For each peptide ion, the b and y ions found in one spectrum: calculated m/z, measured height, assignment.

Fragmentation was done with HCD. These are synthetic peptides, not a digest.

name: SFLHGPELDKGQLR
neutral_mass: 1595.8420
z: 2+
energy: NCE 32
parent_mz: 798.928
mass_to_charge: [175.119, 235.108, 288.203, 348.192, 441.229, 473.283, 485.251, 528.296, 542.272, 556.807, 591.301, 601.378, 625.336, 681.878, 716.405, 755.412, 768.367, 829.489, 881.452, 958.532, 996.479, 1055.584, 1112.606, 1249.665]
I: [29, 26, 3, 5, 4, 9, 30, 5, 26, 25, 1, 56, 88, 20, 9, 4, 4, 9, 3, 2, 9, 50, 100, 18]
assignment: ["y1", "b2", "y2", "b3", "b8 2+", "y4", "b4", "y9 2+", "b5", "y10 2+", "b11 2+", "y5", "y11 2+", "y12 2+", "y6", "y13 2+", "b7", "y7", "b8", "y8", "b9", "y9", "y10", "y11"]

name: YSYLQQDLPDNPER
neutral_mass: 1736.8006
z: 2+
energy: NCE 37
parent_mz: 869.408
mass_to_charge: [175.119, 251.103, 304.162, 401.214, 414.166, 515.257, 527.250, 630.284, 655.309, 727.337, 840.421, 955.448, 1083.506, 1211.565, 1324.649, 1487.713, 1574.745]
I: [26, 28, 1, 31, 15, 100, 4, 7, 2, 86, 65, 28, 27, 21, 10, 2, 1]
assignment: ["y1", "b2", "y2", "y3", "b3", "y4", "b4", "y5", "b5", "y6", "y7", "y8", "y9", "y10", "y11", "y12", "y13"]

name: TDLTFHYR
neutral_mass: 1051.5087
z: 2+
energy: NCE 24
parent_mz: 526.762
mass_to_charge: [175.119, 217.082, 311.658, 330.166, 338.182, 362.182, 418.724, 431.214, 475.241, 476.238, 578.282, 622.310, 715.341, 723.357, 836.441, 878.404, 951.468]
I: [8, 41, 4, 24, 19, 18, 87, 17, 35, 41, 3, 69, 8, 100, 30, 4, 7]
assignment: ["y1", "b2", "y4 2+", "b3", "y2", "y5 2+", "y6 2+", "b4", "y3", "y7 2+", "b5", "y4", "b6", "y5", "y6", "b7", "y7"]

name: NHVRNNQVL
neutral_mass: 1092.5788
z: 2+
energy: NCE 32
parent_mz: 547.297
mass_to_charge: [132.102, 231.170, 252.109, 351.178, 368.186, 432.215, 481.749, 490.275, 735.365, 743.416, 842.484, 863.423]
I: [6, 9, 35, 4, 20, 100, 22, 7, 13, 11, 28, 27]
assignment: ["y1", "y2", "b2", "b3", "b6 2+", "b7 2+", "b8 2+", "y8 2+", "b6", "y6", "y7", "b7"]

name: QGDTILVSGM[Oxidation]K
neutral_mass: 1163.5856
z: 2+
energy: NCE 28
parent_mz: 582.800
mass_to_charge: [147.113, 186.087, 294.148, 301.114, 351.170, 402.162, 438.202, 515.246, 537.270, 628.330, 650.354, 763.438, 864.486, 979.513, 1036.534]
I: [8, 6, 4, 9, 11, 5, 69, 4, 53, 2, 100, 21, 13, 12, 13]
assignment: ["y1", "b2", "y2", "b3", "y3", "b4", "y4", "b5", "y5", "b6", "y6", "y7", "y8", "y9", "y10"]